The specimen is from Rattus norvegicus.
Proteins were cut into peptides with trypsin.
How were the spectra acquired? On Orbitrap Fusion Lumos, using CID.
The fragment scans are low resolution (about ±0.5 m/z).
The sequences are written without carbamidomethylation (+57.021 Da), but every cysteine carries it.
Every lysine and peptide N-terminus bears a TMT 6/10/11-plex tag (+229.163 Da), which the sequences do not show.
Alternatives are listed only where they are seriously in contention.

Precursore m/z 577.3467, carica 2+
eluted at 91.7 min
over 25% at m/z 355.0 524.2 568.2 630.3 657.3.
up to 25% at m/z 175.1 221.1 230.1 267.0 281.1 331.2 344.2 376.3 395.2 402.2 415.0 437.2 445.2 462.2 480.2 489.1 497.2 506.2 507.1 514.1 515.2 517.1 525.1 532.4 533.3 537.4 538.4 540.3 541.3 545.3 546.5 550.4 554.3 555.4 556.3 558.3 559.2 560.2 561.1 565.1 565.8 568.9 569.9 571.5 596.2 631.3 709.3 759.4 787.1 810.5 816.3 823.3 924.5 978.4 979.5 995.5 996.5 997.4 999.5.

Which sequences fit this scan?
NTIVPPQR
Assignment confidence: 0.95

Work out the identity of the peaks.
| m/z | ion |
|---|---|
| 175.1 | y1 |
| 344.2 | b1 |
| 355.0 | y6++ |
| 445.2 | b2 |
| 480.2 | y4-NH3 |
| 497.2 | y4 |
| 540.3 | b3-H2O |
| 541.3 | b3-NH3 |
| 558.3 | b3 |
| 568.2 | precursor-H2O++ |
| 596.2 | y5 |
| 657.3 | b4 |
| 709.3 | y6 |
| 810.5 | y7 |
| 979.5 | b7 |

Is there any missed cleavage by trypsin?
No missed cleavages.

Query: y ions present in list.
y1, y4, y5, y6 and y7.